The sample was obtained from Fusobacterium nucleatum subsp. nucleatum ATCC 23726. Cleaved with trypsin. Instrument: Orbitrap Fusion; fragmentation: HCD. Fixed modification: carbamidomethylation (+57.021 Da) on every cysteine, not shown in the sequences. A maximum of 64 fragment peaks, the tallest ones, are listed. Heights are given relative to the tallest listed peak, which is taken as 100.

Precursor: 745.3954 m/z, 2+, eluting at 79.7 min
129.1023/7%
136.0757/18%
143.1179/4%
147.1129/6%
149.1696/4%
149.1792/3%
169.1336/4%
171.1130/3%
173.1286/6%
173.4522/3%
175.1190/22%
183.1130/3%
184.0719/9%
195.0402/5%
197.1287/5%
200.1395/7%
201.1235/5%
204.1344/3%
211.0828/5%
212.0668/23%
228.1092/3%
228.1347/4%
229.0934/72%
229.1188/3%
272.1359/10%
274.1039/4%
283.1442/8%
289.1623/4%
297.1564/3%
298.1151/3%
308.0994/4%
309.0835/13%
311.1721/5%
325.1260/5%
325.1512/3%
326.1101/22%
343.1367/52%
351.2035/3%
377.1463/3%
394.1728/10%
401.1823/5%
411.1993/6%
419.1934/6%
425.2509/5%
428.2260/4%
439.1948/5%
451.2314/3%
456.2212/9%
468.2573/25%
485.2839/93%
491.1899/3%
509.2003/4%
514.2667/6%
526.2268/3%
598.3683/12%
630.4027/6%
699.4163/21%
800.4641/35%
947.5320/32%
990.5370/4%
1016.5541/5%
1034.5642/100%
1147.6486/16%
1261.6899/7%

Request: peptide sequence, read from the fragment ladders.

A precursor at m/z 745.3954 with charge 2+ means a neutral mass of 1488.776 Da.

y series from the C-terminal end, starting value H2O + H+ (19.018):
y1 175.1190: +156.1012 = R
y2 289.1623: +114.0433 = N
y4 485.2839: +196.1216 = a gap (could be P + V, in either order)
y5 598.3683: +113.0844 = L/I
y6 699.4163: +101.0480 = T
y7 800.4641: +101.0478 = T
y8 947.5320: +147.0679 = F
y9 1034.5642: +87.0322 = S
y10 1147.6486: +113.0844 = L/I
y11 1261.6899: +114.0413 = N
Between the last y ion and the whole peptide (MH+): 228.09 = a gap (could be D + L/I, or E + V, or M + P, or N + N, in either order)

The b ions, taken from the N-terminus, build up from a proton (1.007):
b2 229.0934: +228.0861 = a gap (could be M + P, or N + N, in either order)
b3 343.1367: +114.0433 = N
b4 456.2212: +113.0845 = L/I

Sequence with mass gaps: [228.0861]NLSFTTL[196.1216]NR. I and L are not distinguished.

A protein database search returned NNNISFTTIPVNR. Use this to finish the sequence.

228.0861: NN, 228.086 by calculation
196.1216: PV, 196.121 by calculation
Calculated mass 1488.768 Da; observed 1488.776 Da.

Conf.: 0.99
Annotation:
- 169.1336: internal-PV-CO
- 173.1286: internal-IS-CO
- 175.1190: y1
- 183.1130: internal-IS-H2O
- 197.1287: internal-PV
- 200.1395: internal-NI-CO
- 201.1235: internal-IS
- 211.0828: b2-H2O
- 212.0668: b2-NH3
- 228.1347: internal-NI
- 229.0934: b2
- 272.1359: y2-NH3
- 289.1623: y2
- 311.1721: internal-PVN
- 325.1260: b3-H2O
- 326.1101: b3-NH3
- 343.1367: b3
- 428.2260: a4
- 439.1948: b4-NH3
- 456.2212: b4
- 468.2573: y4-NH3
- 485.2839: y4
- 526.2268: b5-NH3
- 598.3683: y5
- 699.4163: y6
- 800.4641: y7
- 947.5320: y8
- 1016.5541: y9-H2O
- 1034.5642: y9
- 1147.6486: y10
- 1261.6899: y11